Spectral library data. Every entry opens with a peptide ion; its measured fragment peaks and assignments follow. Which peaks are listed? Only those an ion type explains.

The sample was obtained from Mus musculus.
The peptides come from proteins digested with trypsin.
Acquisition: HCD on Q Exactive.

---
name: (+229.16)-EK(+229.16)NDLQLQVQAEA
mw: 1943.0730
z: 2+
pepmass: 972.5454
peakList:
  101.072: 5  # Imm-Q
  102.056: 3  # Imm-E
  172.108: 3  # QA-CO internal
  200.103: 5  # QA internal
  201.087: 17  # y2-H2O
  228.135: 12  # QV internal
  230.171: 22  # intact tag
  242.150: 10  # LQ internal
  299.171: 4  # VQA internal
  311.135: 3  # QAE-H2O internal
  329.146: 4  # QAE internal
  331.218: 3  # a1
  359.212: 4  # b1
  400.184: 7  # y4-H2O
  584.840: 3  # b6-H2O++
  585.336: 4  # b6-NH3++
  593.846: 100  # b6++
  641.381: 3  # b7-H2O++
  650.388: 48  # b7++
  700.419: 15  # K(+229.16)NDL internal
  705.406: 2  # b8-H2O++
  705.905: 8  # b8-NH3++
  714.417: 79  # b8++
  755.442: 3  # b9-NH3++
  763.951: 12  # b9++
  819.463: 3  # b10-NH3++
  827.981: 8  # b10++
  830.514: 3  # b3
  945.542: 23  # b4
  1058.626: 6  # b5
  1158.688: 2  # a6
  1186.687: 10  # b6
  1299.773: 5  # b7
  1427.822: 5  # b8
Match confidence: firm, 99%